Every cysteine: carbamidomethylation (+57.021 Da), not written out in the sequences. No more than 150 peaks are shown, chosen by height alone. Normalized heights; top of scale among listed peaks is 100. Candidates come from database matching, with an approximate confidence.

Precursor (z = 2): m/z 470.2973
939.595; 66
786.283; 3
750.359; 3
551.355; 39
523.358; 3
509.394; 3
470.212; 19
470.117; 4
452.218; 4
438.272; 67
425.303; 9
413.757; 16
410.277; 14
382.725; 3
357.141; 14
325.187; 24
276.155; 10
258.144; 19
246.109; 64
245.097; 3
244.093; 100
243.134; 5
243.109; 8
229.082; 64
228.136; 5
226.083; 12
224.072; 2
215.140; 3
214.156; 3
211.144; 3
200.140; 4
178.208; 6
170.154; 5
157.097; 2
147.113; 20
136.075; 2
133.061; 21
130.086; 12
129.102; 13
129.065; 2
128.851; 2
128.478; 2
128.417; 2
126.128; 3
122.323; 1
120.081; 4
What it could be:
1. (carb)-LPAILLEK (0.85)
Modified residues: carbamylation on the N-terminus | Calculated monoisotopic mass: 938.5801 Da | Mass error: -0.0 ppm | Bonds covered: 6 of 7 | Order not shown by the fragments: P2-A3
Fragment assignments: 129.102 [a1+]; 130.086 [y1-NH3+]; 147.113 [y1+]; 157.097 [b1+]; 258.144 [y2-H2O+]; 276.155 [y2+]; 325.187 [b3+]; 410.277 [a4+]; 438.272 [b4+]; 523.358 [a5+]; 551.355 [b5+]

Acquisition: The study covers Spodoptera frugiperda and Trichoplusia ni. Recorded for this sample: strain: High Five; material: cells; extract: tryptic peptides, high pH reversed-phase prefractionated; method: MaxQuant Andromeda peak list, HCD FTMS. enzyme=trypsin. The software merged each recognised isotope cluster into one peak at charge 1.